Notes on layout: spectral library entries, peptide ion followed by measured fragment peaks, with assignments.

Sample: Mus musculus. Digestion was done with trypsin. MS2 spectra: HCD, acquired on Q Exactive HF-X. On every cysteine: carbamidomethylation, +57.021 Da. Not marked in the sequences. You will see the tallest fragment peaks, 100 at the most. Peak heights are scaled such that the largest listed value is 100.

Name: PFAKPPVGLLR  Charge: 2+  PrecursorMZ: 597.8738
751.484;100.0 "y7"
316.166;32.8 "b3"
129.103;27.4
245.129;27.2 "b2"
136.076;23.6
217.134;22.7 "a2"
200.140;20.8 "internal AK"
950.621;14.0 "y9"
376.245;13.4 "y7^2"
120.081;12.4 "immonium F"
714.404;10.9
581.353;10.4
175.119;10.4 "y1"
954.589;9.8
444.261;9.4 "b4"
110.072;8.9
215.623;8.7
879.575;8.2 "y8"
101.072;8.1
696.381;7.8
654.429;6.3 "y6"
549.346;6.2 "y10^2"
265.118;6.0
102.056;5.3
364.235;5.2
477.799;5.2
242.150;5.2
967.447;5.1
303.938;5.1
440.295;4.6 "y8^2"
247.109;4.6
357.707;4.4
347.209;4.1 "internal FAK"
511.302;4.0
490.264;3.9
772.382;3.8
215.140;3.8
131.118;3.5
603.353;3.5
342.132;3.4
455.217;3.3
243.135;3.3
409.230;3.2
147.113;2.8
199.181;2.8
217.083;2.7
1097.687;2.7 "y10"
836.901;2.6
457.159;2.6
225.124;2.6
227.104;2.5
293.115;2.4
251.151;2.4
679.334;2.4
189.087;2.4
582.340;2.3
262.119;2.2
734.456;2.2 "y7-17"
298.099;2.2
159.077;2.0
411.247;2.0
233.093;1.9
199.073;1.9
187.072;1.8
185.166;1.8
639.417;1.8
1074.538;1.8
695.398;1.8
828.395;1.7
223.109;1.7
475.809;1.7 "y9^2"
893.449;1.7
809.463;1.6
143.118;1.6
946.513;1.6
541.314;1.6 "b5"
410.169;1.5
974.562;1.5
275.104;1.5
729.363;1.5
812.341;1.4
252.108;1.4
261.161;1.4
260.198;1.4
622.311;1.4
723.386;1.4
438.168;1.4
748.489;1.4
251.103;1.3
197.129;1.3 "internal PV"
315.130;1.3
828.884;1.3
130.087;1.3
171.078;1.3
201.123;1.2
183.149;1.2
568.303;1.2
214.156;1.2
312.179;1.2
554.334;1.2
Assignment confidence: 99%